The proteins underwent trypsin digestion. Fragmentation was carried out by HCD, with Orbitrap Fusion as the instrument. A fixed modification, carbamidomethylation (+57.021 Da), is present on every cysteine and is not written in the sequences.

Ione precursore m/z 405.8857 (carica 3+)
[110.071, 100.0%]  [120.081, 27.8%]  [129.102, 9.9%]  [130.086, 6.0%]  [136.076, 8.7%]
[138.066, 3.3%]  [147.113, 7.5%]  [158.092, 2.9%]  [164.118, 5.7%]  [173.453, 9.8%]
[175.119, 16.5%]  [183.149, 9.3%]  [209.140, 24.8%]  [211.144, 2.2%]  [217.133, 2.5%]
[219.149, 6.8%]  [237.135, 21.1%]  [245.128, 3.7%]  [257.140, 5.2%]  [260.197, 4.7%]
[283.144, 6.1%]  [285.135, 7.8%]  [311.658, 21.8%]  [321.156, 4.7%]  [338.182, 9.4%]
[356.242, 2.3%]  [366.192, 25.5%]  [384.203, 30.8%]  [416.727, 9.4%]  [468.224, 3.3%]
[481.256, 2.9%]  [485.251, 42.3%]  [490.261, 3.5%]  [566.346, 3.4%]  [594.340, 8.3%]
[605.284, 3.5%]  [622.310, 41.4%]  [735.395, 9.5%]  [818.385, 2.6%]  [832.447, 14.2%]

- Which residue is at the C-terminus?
  Arginine (R)

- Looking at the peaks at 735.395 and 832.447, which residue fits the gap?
  Measured gap 97.052 versus residue mass 97.053: a match to proline (P).

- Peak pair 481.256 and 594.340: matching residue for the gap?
  The gap equals 113.084 and corresponds to leucine or isoleucine (L/I), which has a residue mass of 113.084.

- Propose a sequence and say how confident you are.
  HVFPIHFYR (confidence 99%)

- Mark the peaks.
  110.07 = H immonium, 120.08 = F immonium, 136.08 = Y immonium, 158.09 = y1-NH3, 175.12 = y1, 183.15 = int. PI-CO, 209.14 = a2, 211.14 = int. PI, 217.13 = int. FP-CO, 237.14 = b2, 245.13 = int. FP, 257.14 = int. HF-CO, 285.14 = int. HF, 311.66 = y4(2+), 321.16 = y2-NH3, 338.18 = y2, 366.19 = b3-H2O, 384.20 = b3, 416.73 = y6(2+), 468.22 = y3-NH3, 481.26 = b4, 485.25 = y3, 490.26 = y7(2+), 566.35 = a5, 594.34 = b5, 605.28 = y4-NH3, 622.31 = y4, 735.40 = y5, 832.45 = y6

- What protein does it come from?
  Periplasmic protein (SMUL_2722, A0AA86AQQ9, Sulfurospirillum multivorans), residues 312 to 320.

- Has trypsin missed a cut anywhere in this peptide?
  Zero missed sites.